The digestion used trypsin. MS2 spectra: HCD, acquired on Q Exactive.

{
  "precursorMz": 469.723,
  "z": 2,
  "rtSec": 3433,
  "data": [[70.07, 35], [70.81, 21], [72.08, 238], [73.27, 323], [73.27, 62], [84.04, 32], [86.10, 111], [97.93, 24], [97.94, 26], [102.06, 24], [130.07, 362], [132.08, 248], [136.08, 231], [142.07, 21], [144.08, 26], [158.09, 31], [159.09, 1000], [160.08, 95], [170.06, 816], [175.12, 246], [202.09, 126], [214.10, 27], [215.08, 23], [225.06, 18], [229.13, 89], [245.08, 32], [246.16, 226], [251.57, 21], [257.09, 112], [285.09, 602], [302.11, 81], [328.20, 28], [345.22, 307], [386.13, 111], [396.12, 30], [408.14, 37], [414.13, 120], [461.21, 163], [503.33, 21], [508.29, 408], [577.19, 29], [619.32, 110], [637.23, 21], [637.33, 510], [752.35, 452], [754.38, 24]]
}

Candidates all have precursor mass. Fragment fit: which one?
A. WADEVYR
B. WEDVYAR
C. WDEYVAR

C, sequence WDEYVAR. Matched b and y ions stand at 2 for A, 4 for B and 7 for C.

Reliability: 0.99
Identified fragments: 72.08 -> immonium V; 84.04 -> immonium E-H2O; 102.06 -> immonium E; 136.08 -> immonium Y; 158.09 -> y1-NH3; 159.09 -> immonium W; 175.12 -> y1; 229.13 -> y2-NH3; 245.08 -> DE internal; 246.16 -> y2; 302.11 -> b2; 328.20 -> y3-NH3; 345.22 -> y3; 408.14 -> DEY internal; 461.21 -> p-NH3++; 508.29 -> y4; 619.32 -> y5-H2O; 637.33 -> y5; 752.35 -> y6